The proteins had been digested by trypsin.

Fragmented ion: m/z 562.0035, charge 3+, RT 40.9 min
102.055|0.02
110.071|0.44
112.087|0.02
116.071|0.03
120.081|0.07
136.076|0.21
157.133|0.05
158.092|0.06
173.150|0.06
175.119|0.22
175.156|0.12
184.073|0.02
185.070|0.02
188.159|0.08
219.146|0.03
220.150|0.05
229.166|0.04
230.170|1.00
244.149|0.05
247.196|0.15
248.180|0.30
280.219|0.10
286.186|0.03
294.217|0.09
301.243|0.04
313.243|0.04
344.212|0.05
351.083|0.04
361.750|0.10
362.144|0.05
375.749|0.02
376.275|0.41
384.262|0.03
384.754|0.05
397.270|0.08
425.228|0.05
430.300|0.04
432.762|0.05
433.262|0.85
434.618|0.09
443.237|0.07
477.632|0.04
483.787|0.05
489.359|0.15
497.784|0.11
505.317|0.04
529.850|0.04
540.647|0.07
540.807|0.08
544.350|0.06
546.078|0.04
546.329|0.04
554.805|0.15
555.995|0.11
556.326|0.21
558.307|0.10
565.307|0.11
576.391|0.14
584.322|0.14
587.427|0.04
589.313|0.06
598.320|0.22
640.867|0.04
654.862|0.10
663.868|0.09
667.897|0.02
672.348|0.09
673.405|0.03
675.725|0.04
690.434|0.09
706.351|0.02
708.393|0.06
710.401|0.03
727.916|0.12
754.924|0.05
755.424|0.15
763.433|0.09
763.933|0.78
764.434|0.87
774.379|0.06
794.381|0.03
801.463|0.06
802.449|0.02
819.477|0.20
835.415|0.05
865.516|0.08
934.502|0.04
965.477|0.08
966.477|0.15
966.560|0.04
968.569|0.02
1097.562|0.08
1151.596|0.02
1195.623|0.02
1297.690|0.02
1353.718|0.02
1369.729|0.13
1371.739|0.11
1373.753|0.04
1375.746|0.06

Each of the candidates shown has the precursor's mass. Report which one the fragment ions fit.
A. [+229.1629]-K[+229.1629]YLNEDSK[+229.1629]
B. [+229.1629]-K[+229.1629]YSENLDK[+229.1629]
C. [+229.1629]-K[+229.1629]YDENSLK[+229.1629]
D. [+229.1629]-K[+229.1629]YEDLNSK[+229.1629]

C, i.e. [+229.1629]-K[+229.1629]YDENSLK[+229.1629]. b and y ions matched: 7 for A, 10 for B, 17 for C and 9 for D.

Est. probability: 99%
Labelled peaks: 102.06: immonium E, 136.08: immonium Y, 230.17: whole tag, 294.22: b1²⁺, 375.75: b2²⁺, 376.28: y1, 433.26: b3²⁺, 489.36: y2, 497.78: b4²⁺, 554.81: b5²⁺, 556.00: prec-H2O³⁺, 556.33: prec-NH3³⁺, 576.39: y3, 587.43: b1, 589.31: b6-H2O²⁺, 598.32: b6²⁺, 654.86: b7²⁺, 673.41: y4-NH3, 690.43: y4, 801.46: y5-H2O, 802.45: y5-NH3, 819.48: y5, 865.52: b3, 934.50: y6, 1097.56: y7, 1195.62: b6